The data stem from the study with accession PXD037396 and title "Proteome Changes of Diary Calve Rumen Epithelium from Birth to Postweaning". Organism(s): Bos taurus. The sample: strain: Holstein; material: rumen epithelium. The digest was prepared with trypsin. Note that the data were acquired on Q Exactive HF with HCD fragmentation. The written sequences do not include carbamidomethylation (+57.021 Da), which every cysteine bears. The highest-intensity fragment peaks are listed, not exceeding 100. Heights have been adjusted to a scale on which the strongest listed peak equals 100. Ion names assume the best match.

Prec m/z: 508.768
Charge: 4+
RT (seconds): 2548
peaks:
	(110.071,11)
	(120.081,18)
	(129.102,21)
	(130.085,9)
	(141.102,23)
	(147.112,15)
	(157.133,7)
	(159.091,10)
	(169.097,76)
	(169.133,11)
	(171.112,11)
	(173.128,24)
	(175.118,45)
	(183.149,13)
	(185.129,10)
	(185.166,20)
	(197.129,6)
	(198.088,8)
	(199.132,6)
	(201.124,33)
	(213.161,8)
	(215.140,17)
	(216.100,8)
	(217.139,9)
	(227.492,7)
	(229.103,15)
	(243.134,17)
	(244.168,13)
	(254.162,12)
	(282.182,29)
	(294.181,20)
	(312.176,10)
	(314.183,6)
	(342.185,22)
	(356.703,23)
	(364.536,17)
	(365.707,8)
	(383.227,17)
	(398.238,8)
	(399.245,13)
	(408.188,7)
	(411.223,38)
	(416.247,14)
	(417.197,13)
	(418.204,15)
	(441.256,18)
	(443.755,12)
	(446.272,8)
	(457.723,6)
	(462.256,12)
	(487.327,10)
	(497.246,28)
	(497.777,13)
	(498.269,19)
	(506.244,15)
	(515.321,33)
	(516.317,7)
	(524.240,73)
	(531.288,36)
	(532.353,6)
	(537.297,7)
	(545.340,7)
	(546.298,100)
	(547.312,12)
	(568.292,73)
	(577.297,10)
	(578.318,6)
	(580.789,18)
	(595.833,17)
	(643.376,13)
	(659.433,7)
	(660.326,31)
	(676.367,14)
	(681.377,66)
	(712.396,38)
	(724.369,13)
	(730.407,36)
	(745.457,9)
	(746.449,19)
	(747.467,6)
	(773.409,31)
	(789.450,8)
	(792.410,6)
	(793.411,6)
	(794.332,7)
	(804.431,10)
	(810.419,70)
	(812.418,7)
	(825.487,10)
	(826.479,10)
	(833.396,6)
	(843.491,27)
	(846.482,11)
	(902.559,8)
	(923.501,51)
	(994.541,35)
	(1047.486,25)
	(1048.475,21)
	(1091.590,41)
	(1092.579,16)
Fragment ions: y1+ +R 175.118; y3+ +QD 418.204; y4+ +L 531.288; y5+ +E 660.326; y6+ +L 773.409; b2+ +RP 254.162; b4+ +HD 506.244; b7+ +PET 833.396; b7++ 417.197; b9+ +VD 1047.486; b9++ 524.240; b10++ +L 580.789; y14-H2O++ 812.418; b7-H2O++ 408.188; b8-H2O++ 457.723; Imm-H 110.071
First choice: RPHDPETVDLVLELQDR (very strong, 99%)
Modifications: none | Molecular formula: C87H142N26O30 | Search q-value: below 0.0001 | Protein match: Trichohyalin (TCHH, A0A3Q1LZM5) | Protein's organism: Bos taurus | Order not fixed by the main ion series: R1-P2, H3-D4, P5-T7, V8-D9, Q15-D16